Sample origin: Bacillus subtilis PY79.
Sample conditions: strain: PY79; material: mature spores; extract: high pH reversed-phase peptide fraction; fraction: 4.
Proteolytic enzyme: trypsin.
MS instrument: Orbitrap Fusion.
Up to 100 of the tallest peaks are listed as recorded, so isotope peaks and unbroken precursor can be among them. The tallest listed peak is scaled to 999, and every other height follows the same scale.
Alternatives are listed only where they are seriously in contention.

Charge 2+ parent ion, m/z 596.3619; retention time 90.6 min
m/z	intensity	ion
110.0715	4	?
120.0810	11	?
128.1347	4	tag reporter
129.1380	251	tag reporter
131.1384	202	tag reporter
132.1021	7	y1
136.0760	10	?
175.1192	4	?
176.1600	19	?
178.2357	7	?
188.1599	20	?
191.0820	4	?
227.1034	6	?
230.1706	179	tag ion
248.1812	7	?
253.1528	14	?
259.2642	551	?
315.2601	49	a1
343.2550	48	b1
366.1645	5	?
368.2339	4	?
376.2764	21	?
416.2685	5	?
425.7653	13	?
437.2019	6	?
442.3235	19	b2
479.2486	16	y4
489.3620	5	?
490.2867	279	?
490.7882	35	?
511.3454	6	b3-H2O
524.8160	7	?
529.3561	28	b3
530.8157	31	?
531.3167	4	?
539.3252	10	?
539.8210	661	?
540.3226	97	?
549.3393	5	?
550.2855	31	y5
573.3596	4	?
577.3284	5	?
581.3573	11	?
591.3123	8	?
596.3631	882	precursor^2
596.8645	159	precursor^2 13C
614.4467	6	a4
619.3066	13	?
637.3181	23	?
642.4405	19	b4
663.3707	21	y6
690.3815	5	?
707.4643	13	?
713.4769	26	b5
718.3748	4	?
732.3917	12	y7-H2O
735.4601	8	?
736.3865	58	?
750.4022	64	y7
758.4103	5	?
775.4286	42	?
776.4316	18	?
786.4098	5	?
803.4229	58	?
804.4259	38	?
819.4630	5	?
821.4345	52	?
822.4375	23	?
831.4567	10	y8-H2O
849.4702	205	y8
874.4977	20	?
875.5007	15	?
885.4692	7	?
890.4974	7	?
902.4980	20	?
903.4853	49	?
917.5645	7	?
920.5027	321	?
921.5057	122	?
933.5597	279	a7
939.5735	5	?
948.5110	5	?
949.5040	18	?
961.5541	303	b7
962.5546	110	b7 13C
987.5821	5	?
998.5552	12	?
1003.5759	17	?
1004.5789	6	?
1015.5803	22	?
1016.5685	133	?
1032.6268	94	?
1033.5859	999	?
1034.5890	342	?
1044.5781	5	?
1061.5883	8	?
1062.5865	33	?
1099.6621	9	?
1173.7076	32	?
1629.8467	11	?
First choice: (+229.16)-IVSLAPEVI with a sodium ion in place of a proton (+21.982 Da) (unlocalised) (0.90)
Source protein: Large ribosomal subunit protein uL14 (rplN, P12875)